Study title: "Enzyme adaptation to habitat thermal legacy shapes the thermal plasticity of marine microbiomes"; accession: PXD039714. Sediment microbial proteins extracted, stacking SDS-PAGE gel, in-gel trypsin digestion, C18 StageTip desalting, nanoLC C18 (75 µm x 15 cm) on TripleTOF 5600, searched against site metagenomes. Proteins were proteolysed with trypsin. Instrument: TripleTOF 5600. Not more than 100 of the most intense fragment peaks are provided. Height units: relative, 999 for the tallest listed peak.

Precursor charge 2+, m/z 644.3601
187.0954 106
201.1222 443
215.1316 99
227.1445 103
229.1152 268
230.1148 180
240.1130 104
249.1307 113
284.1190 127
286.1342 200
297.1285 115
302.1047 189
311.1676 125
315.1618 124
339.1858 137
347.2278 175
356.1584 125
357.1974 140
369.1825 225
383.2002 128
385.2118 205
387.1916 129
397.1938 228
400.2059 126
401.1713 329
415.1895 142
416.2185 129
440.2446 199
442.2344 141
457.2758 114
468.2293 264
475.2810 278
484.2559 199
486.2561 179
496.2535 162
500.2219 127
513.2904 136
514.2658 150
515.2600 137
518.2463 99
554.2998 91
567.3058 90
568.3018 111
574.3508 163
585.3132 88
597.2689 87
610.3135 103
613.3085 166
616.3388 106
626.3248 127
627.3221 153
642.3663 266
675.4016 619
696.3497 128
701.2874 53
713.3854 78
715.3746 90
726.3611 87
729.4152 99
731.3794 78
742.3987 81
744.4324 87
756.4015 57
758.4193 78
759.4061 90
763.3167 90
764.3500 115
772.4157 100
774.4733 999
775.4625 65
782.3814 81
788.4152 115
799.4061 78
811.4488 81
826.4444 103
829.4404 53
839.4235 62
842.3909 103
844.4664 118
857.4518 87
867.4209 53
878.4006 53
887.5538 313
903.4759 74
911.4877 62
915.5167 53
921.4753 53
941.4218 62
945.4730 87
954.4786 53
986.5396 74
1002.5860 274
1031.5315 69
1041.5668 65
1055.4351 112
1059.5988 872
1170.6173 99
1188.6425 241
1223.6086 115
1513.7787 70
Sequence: VEGDIVTVQSLK - 99%
PTMs: none; Elemental formula: C56H98N14O20; Precursor mass error: -2.0 ppm; Matched intensity: 38%; Backbone bonds with an ion: 9 of 11
Ion assignments:
- 201.1222: a2
- 229.1152: b2
- 286.1342: b3
- 347.2278: y3
- 401.1713: b4
- 457.2758: y4-18
- 475.2810: y4
- 574.3508: y5
- 613.3085: b6
- 675.4016: y6
- 696.3497: b7-18
- 774.4733: y7
- 887.5538: y8
- 1002.5860: y9
- 1059.5988: y10
- 1170.6173: y11-18
- 1188.6425: y11